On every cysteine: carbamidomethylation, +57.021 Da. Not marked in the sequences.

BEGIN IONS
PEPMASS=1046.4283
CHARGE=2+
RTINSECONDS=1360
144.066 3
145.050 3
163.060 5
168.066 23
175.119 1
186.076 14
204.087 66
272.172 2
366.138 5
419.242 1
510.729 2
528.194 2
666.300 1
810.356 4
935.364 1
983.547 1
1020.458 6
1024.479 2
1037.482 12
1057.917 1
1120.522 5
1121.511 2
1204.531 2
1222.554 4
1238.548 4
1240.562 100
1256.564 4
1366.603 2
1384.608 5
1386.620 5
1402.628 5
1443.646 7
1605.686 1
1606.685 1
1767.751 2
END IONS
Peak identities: 144.07 is HexNAc fragment oxonium, 168.07 is HexNAc-2H2O oxonium, 175.12 is y1, 186.08 is HexNAc-H2O oxonium, 204.09 is HexNAc oxonium, 272.17 is y2, 366.14 is HexHexNAc oxonium, 419.24 is y3, 528.19 is Hex2HexNAc oxonium, 666.30 is y5, 810.36 is y7, 1037.48 is Y0, 1240.56 is Y1, 1443.65 is Y2, 1605.69 is Y3, 1606.69 is Y3 iso1, 1767.75 is Y4
Best candidate: INGSCSFPR carrying about 1054 Da of N-glycan of unsettled composition
Conf.: high, 90%
Observed mass: 2090.842 Da

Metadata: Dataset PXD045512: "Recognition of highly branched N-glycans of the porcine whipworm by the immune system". Sample species: Trichuris suis. The sample was digested using trypsin. What were the spectra measured on? Q Exactive.